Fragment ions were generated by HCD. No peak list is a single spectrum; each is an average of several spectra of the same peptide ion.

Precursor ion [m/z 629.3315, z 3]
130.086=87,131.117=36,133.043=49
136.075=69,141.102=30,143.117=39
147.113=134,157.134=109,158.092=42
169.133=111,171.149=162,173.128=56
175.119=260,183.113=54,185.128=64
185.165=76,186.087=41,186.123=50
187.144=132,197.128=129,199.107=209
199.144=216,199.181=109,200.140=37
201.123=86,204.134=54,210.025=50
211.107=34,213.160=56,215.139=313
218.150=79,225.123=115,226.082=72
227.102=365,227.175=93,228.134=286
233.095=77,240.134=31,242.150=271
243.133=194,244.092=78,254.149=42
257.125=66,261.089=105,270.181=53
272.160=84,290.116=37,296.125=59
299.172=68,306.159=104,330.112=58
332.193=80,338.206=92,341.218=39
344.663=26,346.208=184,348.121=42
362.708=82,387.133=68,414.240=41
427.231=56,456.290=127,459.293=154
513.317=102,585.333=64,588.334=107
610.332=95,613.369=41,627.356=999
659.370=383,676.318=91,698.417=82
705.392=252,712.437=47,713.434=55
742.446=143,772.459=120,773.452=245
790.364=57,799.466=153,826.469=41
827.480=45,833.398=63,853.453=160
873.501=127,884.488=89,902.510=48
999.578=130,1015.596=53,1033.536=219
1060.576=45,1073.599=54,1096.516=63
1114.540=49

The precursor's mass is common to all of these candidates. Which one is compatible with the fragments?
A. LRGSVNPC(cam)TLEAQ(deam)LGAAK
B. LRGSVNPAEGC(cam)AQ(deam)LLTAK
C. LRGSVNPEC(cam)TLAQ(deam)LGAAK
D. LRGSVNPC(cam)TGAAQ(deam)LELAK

Result: C, LRGSVNPEC(cam)TLAQ(deam)LGAAK.

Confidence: 99%
Peaks accounted for: [(130.09, "y1-17"), (133.04, "Imm-C(cam)"), (147.11, "y1"), (200.14, "y2-18"), (201.12, "y2-17"), (218.15, "y2"), (242.15, "internal LGA"), (272.16, "y3-17"), (346.21, "y4"), (362.71, "b7(2+)"), (387.13, "internal PEC(cam)"), (414.24, "b4"), (427.23, "b8(2+)"), (459.29, "y5"), (513.32, "b5"), (588.33, "y6"), (610.33, "b6-17"), (627.36, "b6"), (659.37, "y7"), (772.46, "y8"), (853.45, "b8"), (873.50, "y9"), (1033.54, "y10"), (1096.52, "b10-18"), (1114.54, "b10")]